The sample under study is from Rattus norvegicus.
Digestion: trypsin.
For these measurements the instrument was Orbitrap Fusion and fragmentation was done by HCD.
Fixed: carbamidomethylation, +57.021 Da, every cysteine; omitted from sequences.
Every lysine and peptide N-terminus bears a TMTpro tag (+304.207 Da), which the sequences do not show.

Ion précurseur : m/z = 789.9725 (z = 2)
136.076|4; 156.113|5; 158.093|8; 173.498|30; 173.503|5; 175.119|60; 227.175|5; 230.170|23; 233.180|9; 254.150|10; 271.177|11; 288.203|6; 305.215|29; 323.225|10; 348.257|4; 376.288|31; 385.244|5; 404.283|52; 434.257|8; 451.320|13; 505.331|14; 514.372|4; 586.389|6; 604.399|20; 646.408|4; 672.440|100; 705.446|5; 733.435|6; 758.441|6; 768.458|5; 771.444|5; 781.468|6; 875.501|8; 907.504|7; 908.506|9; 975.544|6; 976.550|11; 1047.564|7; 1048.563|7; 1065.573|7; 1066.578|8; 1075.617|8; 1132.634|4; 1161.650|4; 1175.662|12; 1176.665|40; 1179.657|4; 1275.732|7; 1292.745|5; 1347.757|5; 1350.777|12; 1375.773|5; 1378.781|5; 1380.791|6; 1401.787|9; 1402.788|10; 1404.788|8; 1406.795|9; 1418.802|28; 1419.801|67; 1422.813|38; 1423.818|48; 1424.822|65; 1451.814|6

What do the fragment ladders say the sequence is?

Precursor (2+) at m/z 789.9725: neutral mass 1577.930 Da.

Series: y; read from: C-terminus; start: water plus a proton (19.018):
y1 175.119: +156.101 = R
y2 288.203: +113.084 = L/I
y4 514.372: +226.169 = perhaps L/I + L/I
y6 672.440: +158.068 = possibly A + S, or G + T (order not shown)
y? 975.544: +303.104 = an unread stretch
y? 1175.662: +200.118 = possibly L/I + S, or T + V (order not shown)
Remaining mass between the last y ion and MH+: 403.28 = V with the terminal +304.21

b series (read from the N-terminus; start 1.007, a proton):
b1 404.283: +403.276 = V with the terminal +304.21
b2 505.331: +101.048 = T
b3 604.399: +99.068 = V
b4 705.446: +101.047 = T
b6 907.504: +202.058 = possibly A + M, or D + S (order not shown)
b8 1065.573: +158.069 = possibly A + S, or G + T (order not shown)

Putting the steps together: VTVT(202.058 Da)(158.069 Da)(226.169 Da)LR. This is not a full sequence. L = Leu or Ile.

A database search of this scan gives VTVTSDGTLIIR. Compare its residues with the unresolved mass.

SD weighs 202.059, for the gap of 202.058.
GT weighs 158.069, for the gap of 158.069.
LI weighs 226.168, for the gap of 226.169.
The whole peptide comes to 1577.931 Da, against 1577.930 measured.

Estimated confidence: 0.99
Peak identities: 175.119 [y1+], 288.203 [y2+], 514.372 [y4+], 672.440 [y6+], 975.544 [y9+], 1175.662 [y11+], 404.283 [b1+], 505.331 [b2+], 604.399 [b3+], 705.446 [b4+], 907.504 [b6+], 1065.573 [b8+], 158.093 [y1-NH3+], 271.177 [y2-NH3+], 586.389 [b3-H2O+], 1047.564 [b8-H2O+], 376.288 [a1+], 385.244 [internal-GTLI], 305.215 [tag ion], 1048.563 [b8-H2O+ iso1], 1066.578 [b8+ iso1]